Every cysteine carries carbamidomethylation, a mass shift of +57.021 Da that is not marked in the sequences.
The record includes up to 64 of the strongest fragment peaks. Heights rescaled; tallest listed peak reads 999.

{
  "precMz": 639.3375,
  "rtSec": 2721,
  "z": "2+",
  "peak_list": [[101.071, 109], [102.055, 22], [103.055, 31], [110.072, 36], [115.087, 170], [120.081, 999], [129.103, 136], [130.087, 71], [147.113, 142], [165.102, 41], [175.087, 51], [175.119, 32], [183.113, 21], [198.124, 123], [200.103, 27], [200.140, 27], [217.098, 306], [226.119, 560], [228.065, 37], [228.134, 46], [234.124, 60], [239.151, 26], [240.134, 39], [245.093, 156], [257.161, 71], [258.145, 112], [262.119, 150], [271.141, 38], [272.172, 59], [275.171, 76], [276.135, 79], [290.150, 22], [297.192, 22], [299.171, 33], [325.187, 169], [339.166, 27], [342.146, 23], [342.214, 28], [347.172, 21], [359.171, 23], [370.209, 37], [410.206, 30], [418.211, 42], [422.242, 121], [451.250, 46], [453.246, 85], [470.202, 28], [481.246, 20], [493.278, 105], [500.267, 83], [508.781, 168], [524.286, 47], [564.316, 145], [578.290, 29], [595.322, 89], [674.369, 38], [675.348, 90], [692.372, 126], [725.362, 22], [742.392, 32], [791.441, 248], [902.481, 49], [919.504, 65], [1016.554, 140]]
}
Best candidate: FNPQVQAAFQK - 0.99
Elemental formula: C59H88N16O16; Mass error: +3.1 ppm; Share of listed intensity explained: 81%; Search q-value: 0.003
Ion assignments: 101.071 Imm-Q, 120.081 Imm-F, 129.103 y1-H2O, 130.087 y1-NH3, 147.113 y1, 198.124 int PQ-CO, 200.103 int QA, 200.140 int QV-CO, 226.119 int PQ, 228.134 int QV, 234.124 a2, 245.093 b2-NH3, 257.161 y2-H2O, 258.145 y2-NH3, 262.119 b2, 271.141 int QAA, 275.171 y2, 276.135 int FQ, 290.150 int AAF, 299.171 int VQA, 325.187 int PQV, 342.146 b3-NH3, 347.172 int AFQ, 359.171 b3, 370.209 int VQAA, 418.211 int QAAF, 422.242 y3, 453.246 int PQVQ, 470.202 b4-NH3, 493.278 y4, 500.267 y9-NH3(2+), 508.781 y9(2+), 524.286 int PQVQA, 564.316 y5, 595.322 int PQVQAA, 675.348 y6-NH3, 692.372 y6, 791.441 y7, 902.481 y8-NH3, 919.504 y8, 1016.554 y9

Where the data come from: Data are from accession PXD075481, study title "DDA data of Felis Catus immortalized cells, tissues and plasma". The sample is from Felis catus. Experimental condition: material: brain tissue; health: healthy. Protein digestion was performed with trypsin. Peptides were fragmented with HCD and the spectra were recorded on Q Exactive HF.